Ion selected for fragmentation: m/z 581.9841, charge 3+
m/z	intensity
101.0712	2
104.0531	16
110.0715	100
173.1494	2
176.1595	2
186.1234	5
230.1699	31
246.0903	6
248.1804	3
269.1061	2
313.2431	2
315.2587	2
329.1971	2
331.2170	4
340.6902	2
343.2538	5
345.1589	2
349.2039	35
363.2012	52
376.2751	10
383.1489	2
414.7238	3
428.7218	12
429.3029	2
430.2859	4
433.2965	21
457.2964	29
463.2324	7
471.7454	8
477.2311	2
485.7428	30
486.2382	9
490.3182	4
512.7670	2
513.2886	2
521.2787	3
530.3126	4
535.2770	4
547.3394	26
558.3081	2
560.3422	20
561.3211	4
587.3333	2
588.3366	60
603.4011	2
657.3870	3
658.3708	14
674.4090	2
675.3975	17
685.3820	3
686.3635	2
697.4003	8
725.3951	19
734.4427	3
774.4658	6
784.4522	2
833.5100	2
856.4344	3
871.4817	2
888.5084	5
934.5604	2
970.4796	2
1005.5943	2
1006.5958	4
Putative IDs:
1) [TMT6plex]-LNMHMNVQNGK[TMT6plex] | 99%
Source protein: Amyloid-beta precursor protein (App, P12023)
Position in protein: 41-51
Protein's organism: Mus musculus
Order not shown by the fragments: none
Explained peaks: immonium Q at 101.07; immonium M at 104.05; immonium H at 110.07; cleaved tag at 230.17; int(NM) at 246.09; int(MH) at 269.11; a1 at 315.26; b1 at 343.25; int(MNV) at 345.16; b4(2+) at 363.20; y1 at 376.28; int(NMH) at 383.15; b5(2+) at 428.72; a2 at 429.30; y2 at 433.30; b2 at 457.30; b6-NH3(2+) at 477.23; b6(2+) at 485.74; y3-NH3 at 530.31; b7(2+) at 535.28; y3 at 547.34; a3 at 560.34; b3 at 588.34; y4-H2O at 657.39; y4-NH3 at 658.37; y4 at 675.40; a4 at 697.40; b4 at 725.40; y5 at 774.47; b5 at 856.43; y6-NH3 at 871.48; y6 at 888.51; b6 at 970.48
Looks chimeric with: [TMT6plex]-TVMIGGK[TMT6plex] [z=2] - b2 at 430.29; y3 at 490.32; y4 at 603.40; b4 at 674.41; y5 at 734.44; y6 at 833.51

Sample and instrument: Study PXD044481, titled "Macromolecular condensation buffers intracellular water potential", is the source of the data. Derived from Mus musculus. Recorded for this sample: material: primary lung fibroblasts; tmt channels: control, hypoosmotic, hyperosmotic, low temperature, high temperature (duplicates) mixed in one run. Protein digestion was performed with trypsin. Run on Q Exactive, fragmented with HCD.